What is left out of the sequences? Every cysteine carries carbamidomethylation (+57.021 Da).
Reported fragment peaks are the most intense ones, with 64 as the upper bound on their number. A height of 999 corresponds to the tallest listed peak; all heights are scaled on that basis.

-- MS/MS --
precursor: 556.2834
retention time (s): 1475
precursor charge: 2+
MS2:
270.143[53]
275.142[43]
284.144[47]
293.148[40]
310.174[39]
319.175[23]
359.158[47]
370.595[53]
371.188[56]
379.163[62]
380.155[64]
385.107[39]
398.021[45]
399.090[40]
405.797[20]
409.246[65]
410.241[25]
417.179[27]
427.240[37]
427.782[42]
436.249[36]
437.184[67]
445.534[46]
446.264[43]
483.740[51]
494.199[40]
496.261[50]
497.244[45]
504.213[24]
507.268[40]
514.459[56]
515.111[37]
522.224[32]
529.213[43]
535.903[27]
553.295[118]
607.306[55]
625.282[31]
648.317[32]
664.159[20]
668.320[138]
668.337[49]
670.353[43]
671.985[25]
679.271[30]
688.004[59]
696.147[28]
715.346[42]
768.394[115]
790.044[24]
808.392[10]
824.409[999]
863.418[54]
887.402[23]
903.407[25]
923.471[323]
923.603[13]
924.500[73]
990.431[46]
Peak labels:
310.174 → y2 +YK
409.246 → y3 +V
553.295 → y5 +GS
668.320 → y6 +D
824.409 → y8 +GV
923.471 → y9 +V
293.148 → y2-NH3
270.143 → b3-H2O
371.188 → internal VGVD
Best candidate: STVGVDGSVYK (confidence 99%)
PTMs: none | Chemical formula: C48H78N12O18 | Mass error: -3.1 ppm | Cleavages seen: 6 of 10 | Measured neutral mass: 1110.552 Da

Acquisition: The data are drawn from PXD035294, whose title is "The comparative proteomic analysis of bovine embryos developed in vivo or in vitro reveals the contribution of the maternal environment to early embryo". Sample source (organism): Bos taurus. The study compares the proteome of bovine embryos developed in vivo (recovered from superovulated, inseminated donors) with embryos produced in vitro, to assess the maternal contribution to early development. Pools of 4 grade-1 embryos at five stages (4-6 cell, 8-12 cell, morula, compact morula, blastocyst) were analysed by label-free quantitative nanoLC-MS/MS, with 3-4 pools per origin and stage. Digestion of the proteins employed trypsin. Which instrument? timsTOF.